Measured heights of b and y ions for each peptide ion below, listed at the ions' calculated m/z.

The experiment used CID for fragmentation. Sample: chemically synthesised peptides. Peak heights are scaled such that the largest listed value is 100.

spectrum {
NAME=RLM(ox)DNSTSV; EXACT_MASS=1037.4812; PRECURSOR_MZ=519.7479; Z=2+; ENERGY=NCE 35
Product m/z & RelativeIntensity & Annotation \\
205.1183 & 38 & y2 \\
270.1924 & 2 & b2 \\
306.1660 & 9 & y3 \\
323.6525 & 1 & b5^2+ \\
367.1685 & 1 & b6^2+ \\
393.1980 & 3 & y4 \\
417.2278 & 16 & b3 \\
417.6924 & 9 & b7^2+ \\
461.2084 & 100 & b8^2+ \\
507.2409 & 4 & y5 \\
532.2548 & 5 & b4 \\
622.2679 & 5 & y6 \\
646.2977 & 5 & b5 \\
733.3298 & 16 & b6 \\
769.3033 & 2 & y7 \\
834.3774 & 89 & b7 \\
921.4095 & 27 & b8 \\
}

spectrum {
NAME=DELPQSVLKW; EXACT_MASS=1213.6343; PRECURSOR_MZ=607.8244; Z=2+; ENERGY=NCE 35
Product m/z & RelativeIntensity & Annotation \\
205.0972 & 48 & y1 \\
245.0768 & 45 & b2 \\
333.1921 & 55 & y2 \\
358.1609 & 16 & b3 \\
429.2476 & 17 & y7^2+ \\
446.2762 & 21 & y3 \\
455.2137 & 7 & b4 \\
485.7896 & 54 & y8^2+ \\
505.7795 & 43 & b9^2+ \\
545.3446 & 12 & y4 \\
550.3110 & 10 & y9^2+ \\
583.2722 & 6 & b5 \\
632.3766 & 16 & y5 \\
670.3043 & 3 & b6 \\
760.4352 & 3 & y6 \\
769.3727 & 18 & b7 \\
857.4880 & 100 & y7 \\
882.4567 & 51 & b8 \\
970.5720 & 25 & y8 \\
1010.5517 & 93 & b9 \\
}

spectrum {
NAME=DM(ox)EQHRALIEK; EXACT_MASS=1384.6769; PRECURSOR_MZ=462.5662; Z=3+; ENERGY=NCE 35
Product m/z & RelativeIntensity & Annotation \\
147.1128 & 8 & y1 \\
195.1234 & 1 & y3^2+ \\
263.0696 & 7 & b2 \\
276.1554 & 3 & y2 \\
287.1840 & 1 & y5^2+ \\
329.1185 & 1 & b5^2+ \\
365.2345 & 10 & y6^2+ \\
389.2395 & 3 & y3 \\
392.1122 & 3 & b3 \\
407.1690 & 8 & b6^2+ \\
433.7640 & 17 & y7^2+ \\
442.6876 & 27 & b7^2+ \\
497.7932 & 23 & y8^2+ \\
499.2296 & 15 & b8^2+ \\
502.3235 & 3 & y4 \\
520.1708 & 1 & b4 \\
555.7717 & 23 & b9^2+ \\
562.3146 & 100 & y9^2+ \\
573.3607 & 6 & y5 \\
620.2930 & 60 & b10^2+ \\
635.8323 & 1 & y10^2+ \\
657.2297 & 3 & b5 \\
729.4617 & 1 & y6 \\
813.3308 & 1 & b6 \\
866.5207 & 1 & y7 \\
884.3679 & 1 & b7 \\
997.4520 & 1 & b8 \\
1110.5360 & 1 & b9 \\
}

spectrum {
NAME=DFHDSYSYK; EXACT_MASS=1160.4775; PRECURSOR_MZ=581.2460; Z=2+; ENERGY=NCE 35
Product m/z & RelativeIntensity & Annotation \\
263.1026 & 1 & b2 \\
310.1761 & 2 & y2 \\
383.1456 & 1 & b6^2+ \\
397.2082 & 2 & y3 \\
400.1616 & 9 & b3 \\
426.6616 & 1 & b7^2+ \\
450.1983 & 100 & y7^2+ \\
508.1932 & 1 & b8^2+ \\
515.1885 & 8 & b4 \\
523.7325 & 46 & y8^2+ \\
560.2715 & 2 & y4 \\
602.2205 & 1 & b5 \\
647.3035 & 10 & y5 \\
762.3304 & 29 & y6 \\
765.2839 & 2 & b6 \\
852.3159 & 3 & b7 \\
899.3893 & 12 & y7 \\
1015.3792 & 2 & b8 \\
1046.4578 & 1 & y8 \\
}

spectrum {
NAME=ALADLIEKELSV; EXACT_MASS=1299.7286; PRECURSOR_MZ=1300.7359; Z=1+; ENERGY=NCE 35
Product m/z & RelativeIntensity & Annotation \\
371.1925 & 2 & b4 \\
447.2449 & 1 & y4 \\
484.2766 & 6 & b5 \\
575.3399 & 9 & y5 \\
597.3607 & 15 & b6 \\
704.3825 & 8 & y6 \\
726.4033 & 23 & b7 \\
817.4666 & 1 & y7 \\
854.4982 & 10 & b8 \\
930.5506 & 8 & y8 \\
983.5408 & 65 & b9 \\
1045.5775 & 2 & y9 \\
1096.6249 & 100 & b10 \\
1116.6146 & 2 & y10 \\
1183.6569 & 53 & b11 \\
}

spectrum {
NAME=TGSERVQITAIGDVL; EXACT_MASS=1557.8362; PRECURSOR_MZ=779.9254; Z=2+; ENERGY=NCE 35
Product m/z & RelativeIntensity & Annotation \\
231.1703 & 1 & y2 \\
246.1084 & 1 & b3 \\
346.1973 & 2 & y3 \\
375.1510 & 1 & b4 \\
403.2187 & 6 & y4 \\
436.2352 & 1 & b8^2+ \\
516.3028 & 21 & y5 \\
522.2776 & 12 & b10^2+ \\
531.2521 & 4 & b5 \\
578.8196 & 18 & b11^2+ \\
587.3399 & 7 & y6 \\
607.3304 & 5 & b12^2+ \\
630.3206 & 15 & b6 \\
657.3748 & 20 & y12^2+ \\
664.8439 & 73 & b13^2+ \\
688.3876 & 14 & y7 \\
714.3781 & 100 & b14^2+ \\
729.4016 & 3 & y14^2+ \\
758.3792 & 15 & b7 \\
801.4716 & 3 & y8 \\
871.4632 & 28 & b8 \\
929.5302 & 5 & y9 \\
972.5109 & 18 & b9 \\
1028.5986 & 3 & y10 \\
1043.5480 & 23 & b10 \\
1156.6321 & 40 & b11 \\
1184.6997 & 1 & y11 \\
1213.6536 & 3 & b12 \\
1313.7423 & 1 & y12 \\
1328.6804 & 5 & b13 \\
1400.7744 & 1 & y13 \\
1427.7489 & 1 & b14 \\
}

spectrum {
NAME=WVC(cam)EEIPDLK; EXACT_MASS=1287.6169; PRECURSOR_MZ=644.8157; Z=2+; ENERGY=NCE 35
Product m/z & RelativeIntensity & Annotation \\
260.1969 & 7 & y2 \\
286.1550 & 22 & b2 \\
293.1840 & 1 & y5^2+ \\
375.2238 & 3 & y3 \\
422.2266 & 1 & y7^2+ \\
446.1856 & 15 & b3 \\
472.2766 & 95 & y4 \\
502.2419 & 29 & y8^2+ \\
575.2283 & 7 & b4 \\
585.3607 & 19 & y5 \\
704.2708 & 10 & b5 \\
714.4033 & 12 & y6 \\
817.3549 & 49 & b6 \\
843.4458 & 23 & y7 \\
914.4077 & 2 & b7 \\
1003.4765 & 100 & y8 \\
1029.4346 & 5 & b8 \\
1102.5449 & 3 & y9 \\
1142.5187 & 7 & b9 \\
}

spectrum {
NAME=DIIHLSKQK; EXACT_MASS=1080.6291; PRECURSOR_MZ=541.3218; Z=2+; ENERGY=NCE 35
Product m/z & RelativeIntensity & Annotation \\
229.1183 & 29 & b2 \\
240.1343 & 7 & b4^2+ \\
275.1714 & 9 & y2 \\
302.1949 & 1 & y5^2+ \\
340.1923 & 1 & b6^2+ \\
342.2024 & 5 & b3 \\
370.7243 & 61 & y6^2+ \\
403.2664 & 7 & y3 \\
404.2398 & 1 & b7^2+ \\
427.2664 & 100 & y7^2+ \\
468.2691 & 7 & b8^2+ \\
479.2613 & 47 & b4 \\
483.8084 & 57 & y8^2+ \\
490.2984 & 58 & y4 \\
592.3453 & 46 & b5 \\
603.3824 & 66 & y5 \\
679.3774 & 17 & b6 \\
740.4413 & 95 & y6 \\
807.4723 & 27 & b7 \\
853.5254 & 30 & y7 \\
935.5309 & 25 & b8 \\
}

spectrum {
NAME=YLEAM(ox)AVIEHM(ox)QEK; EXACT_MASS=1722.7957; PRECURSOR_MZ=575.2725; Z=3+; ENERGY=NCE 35
Product m/z & RelativeIntensity & Annotation \\
276.1283 & 1 & y4^2+ \\
276.1554 & 1 & y2 \\
277.1547 & 9 & b2 \\
404.2140 & 1 & y3 \\
406.1973 & 2 & b3 \\
409.1791 & 1 & y6^2+ \\
465.7211 & 3 & y7^2+ \\
477.2344 & 1 & b4 \\
515.2553 & 2 & y8^2+ \\
550.7739 & 3 & y9^2+ \\
551.2494 & 3 & y4 \\
587.2841 & 1 & b10^2+ \\
624.2698 & 4 & b5 \\
624.2916 & 4 & y10^2+ \\
659.8101 & 10 & y11^2+ \\
660.8018 & 11 & b11^2+ \\
688.3083 & 1 & y5 \\
695.3069 & 1 & b6 \\
724.3314 & 100 & y12^2+ \\
724.8311 & 100 & b12^2+ \\
780.8735 & 10 & y13^2+ \\
789.3524 & 2 & b13^2+ \\
794.3753 & 1 & b7 \\
817.3509 & 1 & y6 \\
907.4594 & 1 & b8 \\
930.4349 & 1 & y7 \\
1029.5034 & 1 & y8 \\
1036.5020 & 1 & b9 \\
1100.5405 & 1 & y9 \\
1173.5609 & 1 & b10 \\
1320.5963 & 1 & b11 \\
}

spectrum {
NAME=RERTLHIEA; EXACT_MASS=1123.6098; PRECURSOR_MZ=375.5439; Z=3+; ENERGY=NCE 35
Product m/z & RelativeIntensity & Annotation \\
143.5791 & 1 & b2^2+ \\
219.0975 & 2 & y2 \\
221.6297 & 1 & b3^2+ \\
235.1239 & 1 & y4^2+ \\
272.1535 & 1 & b4^2+ \\
286.1510 & 1 & b2 \\
328.6956 & 1 & b5^2+ \\
332.1816 & 4 & y3 \\
342.1898 & 1 & y6^2+ \\
397.2250 & 100 & b6^2+ \\
420.2403 & 1 & y7^2+ \\
442.2521 & 1 & b3 \\
453.7670 & 78 & b7^2+ \\
469.2405 & 1 & y4 \\
484.7616 & 1 & y8^2+ \\
518.2883 & 54 & b8^2+ \\
543.2997 & 1 & b4 \\
582.3246 & 1 & y5 \\
656.3839 & 1 & b5 \\
683.3723 & 1 & y6 \\
793.4427 & 1 & b6 \\
}